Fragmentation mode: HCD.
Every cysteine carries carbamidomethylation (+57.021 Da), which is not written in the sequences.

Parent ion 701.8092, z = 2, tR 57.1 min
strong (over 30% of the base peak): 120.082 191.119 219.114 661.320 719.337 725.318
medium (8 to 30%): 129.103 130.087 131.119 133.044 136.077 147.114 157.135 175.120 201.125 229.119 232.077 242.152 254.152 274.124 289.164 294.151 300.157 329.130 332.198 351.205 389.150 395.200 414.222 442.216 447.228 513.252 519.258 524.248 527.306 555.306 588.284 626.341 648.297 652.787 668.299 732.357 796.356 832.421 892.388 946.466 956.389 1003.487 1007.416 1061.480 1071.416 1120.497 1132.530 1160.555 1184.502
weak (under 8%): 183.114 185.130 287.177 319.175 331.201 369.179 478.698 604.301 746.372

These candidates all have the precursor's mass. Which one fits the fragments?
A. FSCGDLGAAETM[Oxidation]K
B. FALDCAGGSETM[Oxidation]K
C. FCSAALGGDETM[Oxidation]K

FALDCAGGSETM[Oxidation]K, option B.

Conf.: 0.99
Assigned peaks: immonium F = 120.082 | y1-H2O = 129.103 | y1-NH3 = 130.087 | immonium C(cam) = 133.044 | y1 = 147.114 | internal-AL-CO = 157.135 | internal-AL = 185.130 | a2 = 191.119 | internal-LD-CO = 201.125 | b2 = 219.114 | internal-LD = 229.119 | internal-CA = 232.077 | y2 = 294.151 | internal-ALD = 300.157 | y3-CH4SO = 331.201 | b3 = 332.198 | internal-LDC = 389.150 | y3 = 395.200 | b4 = 447.228 | y9++ = 478.698 | y6-CH4SO = 604.301 | y7-CH4SO = 661.320 | y6 = 668.299 | y7 = 725.318 | y8-CH4SO = 732.357 | y8 = 796.356 | y9-CH4SO = 892.388 | y9 = 956.389 | y10-CH4SO = 1007.416 | y10 = 1071.416 | y11-CH4SO = 1120.497 | y11 = 1184.502